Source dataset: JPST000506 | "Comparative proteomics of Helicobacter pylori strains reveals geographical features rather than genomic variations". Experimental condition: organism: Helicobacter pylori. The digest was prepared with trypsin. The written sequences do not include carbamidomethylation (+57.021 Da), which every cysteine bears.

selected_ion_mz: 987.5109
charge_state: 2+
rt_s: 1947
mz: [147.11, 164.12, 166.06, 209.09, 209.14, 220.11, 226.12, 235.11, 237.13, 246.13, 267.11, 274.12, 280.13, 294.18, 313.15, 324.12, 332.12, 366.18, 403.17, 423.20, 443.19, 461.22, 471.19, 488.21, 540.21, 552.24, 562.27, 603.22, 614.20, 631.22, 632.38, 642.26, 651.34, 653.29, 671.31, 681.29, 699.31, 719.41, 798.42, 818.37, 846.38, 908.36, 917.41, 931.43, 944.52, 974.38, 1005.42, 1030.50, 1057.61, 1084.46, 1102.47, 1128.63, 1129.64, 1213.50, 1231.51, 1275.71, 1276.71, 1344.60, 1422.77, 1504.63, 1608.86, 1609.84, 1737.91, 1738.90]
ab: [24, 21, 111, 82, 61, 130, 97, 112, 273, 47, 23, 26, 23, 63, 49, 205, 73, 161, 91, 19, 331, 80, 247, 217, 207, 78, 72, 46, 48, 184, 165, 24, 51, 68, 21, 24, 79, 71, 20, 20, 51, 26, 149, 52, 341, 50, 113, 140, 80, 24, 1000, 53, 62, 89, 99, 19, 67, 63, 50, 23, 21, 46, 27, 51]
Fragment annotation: [(147.11, "y1"), (209.14, "a2"), (237.13, "b2"), (294.18, "y2"), (313.15, "int(PQS)"), (366.18, "b3"), (423.20, "b4"), (552.24, "b5"), (632.38, "y5"), (651.34, "int(PQSPQL)"), (681.29, "b6-H2O"), (699.31, "b6"), (719.41, "y6"), (846.38, "b7"), (917.41, "b8"), (944.52, "y8"), (1030.50, "b9"), (1057.61, "y9"), (1128.63, "y10"), (1129.64, "y10 M+1"), (1275.71, "y11"), (1422.77, "y12"), (1608.86, "y14"), (1737.91, "y15")]
Possible identities:
1) VHEGEFFALPQSPQLFK [secure, 99%]
Formula: C94H136N22O25; Monoisotopic mass: 1973.0047 Da; Mass error: +1.3 ppm; Cleavages seen: 12 of 16; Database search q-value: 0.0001; Neutral mass: 1973.007 Da; Residues the ladder does not order: V1-H2, P10-Q11, P13-L15